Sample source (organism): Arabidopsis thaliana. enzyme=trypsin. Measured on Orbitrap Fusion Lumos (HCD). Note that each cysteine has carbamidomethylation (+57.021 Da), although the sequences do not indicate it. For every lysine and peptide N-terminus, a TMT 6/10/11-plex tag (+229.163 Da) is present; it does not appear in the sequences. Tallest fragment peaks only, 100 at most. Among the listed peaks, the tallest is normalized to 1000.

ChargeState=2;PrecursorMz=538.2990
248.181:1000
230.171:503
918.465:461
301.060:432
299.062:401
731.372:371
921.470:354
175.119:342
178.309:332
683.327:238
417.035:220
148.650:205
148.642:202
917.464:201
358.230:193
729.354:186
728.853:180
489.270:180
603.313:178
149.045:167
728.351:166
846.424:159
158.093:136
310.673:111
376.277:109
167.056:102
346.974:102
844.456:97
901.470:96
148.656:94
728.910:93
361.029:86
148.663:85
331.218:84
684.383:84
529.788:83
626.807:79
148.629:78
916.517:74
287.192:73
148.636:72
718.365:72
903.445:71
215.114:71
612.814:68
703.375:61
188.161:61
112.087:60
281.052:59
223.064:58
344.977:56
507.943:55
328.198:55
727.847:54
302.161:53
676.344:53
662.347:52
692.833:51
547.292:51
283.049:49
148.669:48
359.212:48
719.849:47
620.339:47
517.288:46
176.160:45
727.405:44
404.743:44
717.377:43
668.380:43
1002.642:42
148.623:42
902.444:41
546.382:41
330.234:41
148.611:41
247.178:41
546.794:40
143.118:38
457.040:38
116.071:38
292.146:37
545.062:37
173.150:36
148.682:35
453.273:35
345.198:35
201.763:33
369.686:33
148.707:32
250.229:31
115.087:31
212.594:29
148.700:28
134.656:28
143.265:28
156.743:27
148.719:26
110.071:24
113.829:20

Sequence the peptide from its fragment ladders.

The precursor's neutral mass is 1074.583 Da, given m/z 538.2990 and charge 2+.

b series, N-terminal residue first, counted from a proton (1.007):
b1 287.192: +286.185 = G with the terminal +229.16
b2 358.230: +71.038 = A
b3 489.270: +131.040 = M
b4 603.313: +114.043 = N
b5 731.372: +128.059 = Q
b6 844.456: +113.084 = L/I
b7 901.470: +57.014 = G
End of the b ladder to MH+ - H2O: 156.11 = R

Assigned peptide GAMNQLGR, theoretical mass 1074.581 Da. The mass differences alone cannot distinguish L from I.

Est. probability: 98%
Fragment ions:
175.12: y(1)
718.37: y(6)
287.19: b(1)
358.23: b(2)
489.27: b(3)
603.31: b(4)
731.37: b(5)
844.46: b(6)
901.47: b(7)
158.09: y(1)-NH3
215.11: y(2)-NH3
328.20: y(3)-NH3
330.23: a(2)
703.38: a(5)
529.79: precursor-NH3++
112.09: imm. R-NH3
230.17: whole tag